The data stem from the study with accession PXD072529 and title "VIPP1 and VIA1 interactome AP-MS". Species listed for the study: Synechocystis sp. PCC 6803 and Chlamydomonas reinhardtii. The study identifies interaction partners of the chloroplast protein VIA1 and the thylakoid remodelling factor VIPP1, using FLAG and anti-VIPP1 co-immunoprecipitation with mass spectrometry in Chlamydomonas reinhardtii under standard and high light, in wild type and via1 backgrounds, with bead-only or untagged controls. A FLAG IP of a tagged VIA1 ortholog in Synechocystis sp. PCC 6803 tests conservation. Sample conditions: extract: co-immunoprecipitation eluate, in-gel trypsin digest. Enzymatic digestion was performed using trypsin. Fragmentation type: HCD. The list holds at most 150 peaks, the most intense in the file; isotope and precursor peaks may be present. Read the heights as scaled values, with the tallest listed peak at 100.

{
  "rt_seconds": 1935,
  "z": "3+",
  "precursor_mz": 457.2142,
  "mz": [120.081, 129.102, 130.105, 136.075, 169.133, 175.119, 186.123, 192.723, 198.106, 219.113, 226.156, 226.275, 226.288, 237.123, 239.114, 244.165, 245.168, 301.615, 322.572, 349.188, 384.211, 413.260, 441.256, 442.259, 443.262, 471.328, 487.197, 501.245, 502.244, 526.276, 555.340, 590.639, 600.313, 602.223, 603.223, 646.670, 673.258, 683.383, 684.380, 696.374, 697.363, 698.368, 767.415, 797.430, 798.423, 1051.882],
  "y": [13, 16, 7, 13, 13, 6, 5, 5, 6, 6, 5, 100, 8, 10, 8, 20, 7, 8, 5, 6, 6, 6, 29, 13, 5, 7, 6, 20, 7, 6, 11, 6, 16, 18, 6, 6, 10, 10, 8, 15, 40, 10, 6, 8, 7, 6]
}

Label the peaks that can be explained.
  175.119 y1 +R
  501.245 y3 +YY
  600.313 y4 +V
  697.363 y5 +P
  349.188 y5++
  239.114 b2 +TH
  487.197 b4 +TM[Oxidation]
  602.223 b5 +D
  301.615 b5++
  673.258 b6 +A
  136.075 imm. Y
  502.244 y3 iso1
  603.223 b5 iso1
  698.368 y5 iso1

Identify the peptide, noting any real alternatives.
THTM[Oxidation]DAPVYYR
Match probability: 90%

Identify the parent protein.
60S ribosomal export protein NMD3 (CHLRE_15g640250v5, A0A2K3CWM0, Chlamydomonas reinhardtii), residues 314 to 324.